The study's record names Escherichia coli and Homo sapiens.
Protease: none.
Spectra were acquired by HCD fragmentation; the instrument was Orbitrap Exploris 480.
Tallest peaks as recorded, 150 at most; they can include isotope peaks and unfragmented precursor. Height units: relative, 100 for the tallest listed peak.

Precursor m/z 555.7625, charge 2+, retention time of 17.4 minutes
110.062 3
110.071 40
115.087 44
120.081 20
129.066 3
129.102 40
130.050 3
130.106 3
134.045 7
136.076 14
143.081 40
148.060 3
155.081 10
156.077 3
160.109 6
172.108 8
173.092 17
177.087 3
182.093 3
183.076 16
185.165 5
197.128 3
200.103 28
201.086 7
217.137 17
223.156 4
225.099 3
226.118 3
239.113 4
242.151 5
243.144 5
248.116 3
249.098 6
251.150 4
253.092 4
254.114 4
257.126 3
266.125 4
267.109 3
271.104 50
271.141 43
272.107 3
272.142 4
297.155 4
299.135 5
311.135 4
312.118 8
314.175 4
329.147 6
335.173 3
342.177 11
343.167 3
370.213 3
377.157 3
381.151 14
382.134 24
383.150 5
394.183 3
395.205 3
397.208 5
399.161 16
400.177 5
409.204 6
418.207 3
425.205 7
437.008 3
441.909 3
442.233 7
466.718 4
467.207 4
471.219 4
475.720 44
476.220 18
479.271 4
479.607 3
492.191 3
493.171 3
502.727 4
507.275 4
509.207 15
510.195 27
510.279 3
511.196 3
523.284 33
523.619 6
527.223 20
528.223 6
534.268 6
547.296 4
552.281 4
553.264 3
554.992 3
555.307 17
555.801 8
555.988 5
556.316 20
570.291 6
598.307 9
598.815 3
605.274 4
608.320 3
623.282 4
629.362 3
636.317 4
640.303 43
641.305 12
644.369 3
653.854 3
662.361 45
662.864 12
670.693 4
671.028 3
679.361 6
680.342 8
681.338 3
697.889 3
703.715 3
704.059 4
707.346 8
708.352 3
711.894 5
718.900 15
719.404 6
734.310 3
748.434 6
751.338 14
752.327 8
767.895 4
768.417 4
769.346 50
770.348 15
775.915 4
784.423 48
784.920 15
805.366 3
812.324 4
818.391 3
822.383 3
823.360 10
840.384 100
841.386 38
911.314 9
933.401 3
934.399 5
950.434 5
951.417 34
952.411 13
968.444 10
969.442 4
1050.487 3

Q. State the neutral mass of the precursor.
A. Result 1109.510 Da; calc: (m/z − 1.00728) × 2.

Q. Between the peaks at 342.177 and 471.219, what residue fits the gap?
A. A gap of 129.042 fits glutamate (E), residue mass 129.043.

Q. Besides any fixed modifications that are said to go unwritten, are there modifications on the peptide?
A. Modifications to report: none.

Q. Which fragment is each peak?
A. 134.045 = y1 +D, 271.104 = y2 +H, 399.161 = y3 +Q, 527.223 = y4 +Q, 640.303 = y5 +L, 769.346 = y6 +E, 840.384 = y7 +A, 968.444 = y8 +Q, 143.081 = b2 +AA, 271.141 = b3 +Q, 342.177 = b4 +A, 471.219 = b5 +E, 253.092 = y2-H2O, 381.151 = y3-H2O, 382.134 = y3-NH3, 509.207 = y4-H2O, 510.195 = y4-NH3, 623.282 = y5-NH3, 751.338 = y6-H2O, 752.327 = y6-NH3, 822.383 = y7-H2O, 823.360 = y7-NH3, 950.434 = y8-H2O, 951.417 = y8-NH3, 475.720 = y8-H2O²⁺, 254.114 = b3-NH3, 115.087 = a2, 243.144 = a3, 172.108 = int(AQ-CO), 173.092 = int(AE-CO), 183.076 = int(AE-H2O), 200.103 = int(AQ), 201.086 = int(AE), 242.151 = int(LQ), 257.126 = int(QQ), 266.125 = int(QH), 311.135 = int(QAE-H2O), 329.147 = int(QAE), 394.183 = int(QQH), 442.233 = int(QAEL), 110.071 = immonium H, 272.107 = y2+i, 272.142 = b3+i, 476.220 = y8-H2O²⁺+i, 511.196 = y4-NH3+i, 528.223 = y4+i, 641.305 = y5+i, 770.348 = y6+i, 841.386 = y7+i, 969.442 = y8+i

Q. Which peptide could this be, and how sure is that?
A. AAQAELQQHD
P(correct): 0.99

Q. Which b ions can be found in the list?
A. b2, b3, b4 and b5.

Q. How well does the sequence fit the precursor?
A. The m/z calculates to 555.7624, so the error is +0.3 ppm.